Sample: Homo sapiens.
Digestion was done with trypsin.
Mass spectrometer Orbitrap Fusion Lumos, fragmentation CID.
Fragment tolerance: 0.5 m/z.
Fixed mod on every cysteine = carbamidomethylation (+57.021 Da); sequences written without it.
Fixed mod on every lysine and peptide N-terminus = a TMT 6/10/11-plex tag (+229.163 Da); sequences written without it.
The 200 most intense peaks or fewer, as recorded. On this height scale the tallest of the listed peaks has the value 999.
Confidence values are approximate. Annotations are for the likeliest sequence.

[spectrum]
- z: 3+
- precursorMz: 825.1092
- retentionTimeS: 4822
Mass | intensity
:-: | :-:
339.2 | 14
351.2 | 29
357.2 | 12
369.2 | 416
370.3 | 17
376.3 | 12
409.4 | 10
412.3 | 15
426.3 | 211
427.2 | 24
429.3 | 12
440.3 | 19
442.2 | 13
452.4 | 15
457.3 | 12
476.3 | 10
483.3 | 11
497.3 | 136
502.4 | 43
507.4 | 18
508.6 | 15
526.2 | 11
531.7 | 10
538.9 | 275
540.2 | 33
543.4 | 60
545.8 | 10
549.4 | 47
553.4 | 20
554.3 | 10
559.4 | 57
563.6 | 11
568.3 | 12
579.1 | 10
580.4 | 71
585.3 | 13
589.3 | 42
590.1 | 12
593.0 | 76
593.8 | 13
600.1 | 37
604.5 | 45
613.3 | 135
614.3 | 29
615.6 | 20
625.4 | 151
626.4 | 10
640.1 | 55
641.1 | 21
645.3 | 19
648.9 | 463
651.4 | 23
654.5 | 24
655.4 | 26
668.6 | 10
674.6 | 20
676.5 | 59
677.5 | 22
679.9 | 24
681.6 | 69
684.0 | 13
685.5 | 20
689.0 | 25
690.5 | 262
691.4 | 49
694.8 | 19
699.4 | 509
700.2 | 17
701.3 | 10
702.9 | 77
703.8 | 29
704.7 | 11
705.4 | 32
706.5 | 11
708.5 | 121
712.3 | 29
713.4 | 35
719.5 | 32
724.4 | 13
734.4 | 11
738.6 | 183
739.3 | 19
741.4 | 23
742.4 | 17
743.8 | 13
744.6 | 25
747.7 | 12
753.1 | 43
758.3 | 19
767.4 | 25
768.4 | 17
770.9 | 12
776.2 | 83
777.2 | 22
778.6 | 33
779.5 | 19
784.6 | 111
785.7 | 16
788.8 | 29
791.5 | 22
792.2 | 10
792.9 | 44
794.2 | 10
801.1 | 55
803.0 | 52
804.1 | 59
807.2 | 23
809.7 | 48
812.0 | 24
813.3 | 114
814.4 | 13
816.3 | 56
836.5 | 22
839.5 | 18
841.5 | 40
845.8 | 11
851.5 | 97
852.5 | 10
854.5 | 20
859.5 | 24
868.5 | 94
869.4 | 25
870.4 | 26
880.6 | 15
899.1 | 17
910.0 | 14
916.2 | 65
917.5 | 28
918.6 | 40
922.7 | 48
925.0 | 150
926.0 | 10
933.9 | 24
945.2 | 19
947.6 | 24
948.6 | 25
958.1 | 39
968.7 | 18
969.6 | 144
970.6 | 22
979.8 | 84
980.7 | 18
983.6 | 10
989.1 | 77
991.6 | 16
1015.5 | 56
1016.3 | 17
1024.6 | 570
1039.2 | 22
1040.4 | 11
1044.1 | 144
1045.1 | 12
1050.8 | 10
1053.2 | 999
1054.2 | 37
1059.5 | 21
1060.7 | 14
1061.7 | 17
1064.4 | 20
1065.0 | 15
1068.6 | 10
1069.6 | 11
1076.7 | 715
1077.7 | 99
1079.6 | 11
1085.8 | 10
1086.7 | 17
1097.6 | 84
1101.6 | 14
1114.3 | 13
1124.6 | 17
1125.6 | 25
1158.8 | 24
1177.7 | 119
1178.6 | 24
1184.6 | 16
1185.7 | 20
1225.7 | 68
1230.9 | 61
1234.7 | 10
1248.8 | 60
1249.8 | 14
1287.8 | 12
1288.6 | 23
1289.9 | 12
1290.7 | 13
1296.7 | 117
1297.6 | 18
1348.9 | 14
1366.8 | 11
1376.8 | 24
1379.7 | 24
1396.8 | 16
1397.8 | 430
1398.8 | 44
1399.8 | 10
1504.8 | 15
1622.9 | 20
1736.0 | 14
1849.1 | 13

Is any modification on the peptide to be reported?
No modifications to list.

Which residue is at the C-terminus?
Arginine, symbol R.

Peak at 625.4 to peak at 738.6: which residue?
The gap equals 113.2 and corresponds to leucine or isoleucine (L/I), which has a residue mass of 113.1.

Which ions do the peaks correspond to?
351.2 = y3-H2O, 369.2 = y3, 370.3 = y3 M+1, 426.3 = y4, 427.2 = y4 M+1, 497.3 = y5, 502.4 = b4, 538.9 = y11²⁺, 559.4 = b5, 613.3 = b12²⁺, 625.4 = y6, 626.4 = y6 M+1, 648.9 = b13²⁺, 689.0 = y14²⁺, 690.5 = b14-H2O²⁺, 699.4 = b14²⁺, 713.4 = b7, 738.6 = y7, 753.1 = y15²⁺, 776.2 = b16²⁺, 784.6 = b8, 785.7 = b8 M+1, 812.0 = b17²⁺, 841.5 = b9, 851.5 = y8, 852.5 = y8 M+1, 868.5 = b18²⁺, 922.7 = y9, 925.0 = b19²⁺, 958.1 = y20²⁺, 969.6 = b10, 970.6 = b10 M+1, 989.1 = b20²⁺, 1024.6 = b21²⁺, 1044.1 = b22-H2O²⁺, 1053.2 = b22²⁺, 1076.7 = y11, 1077.7 = y11 M+1, 1097.6 = b11, 1177.7 = y12, 1178.6 = y12 M+1, 1225.7 = b12, 1248.8 = y13, 1249.8 = y13 M+1, 1296.7 = b13, 1297.6 = b13 M+1, 1376.8 = y14, 1379.7 = b14-H2O, 1397.8 = b14, 1398.8 = b14 M+1

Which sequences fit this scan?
{"GAGSGPGAGQQQATPGALLQAGPPR": "almost certain, 99%"}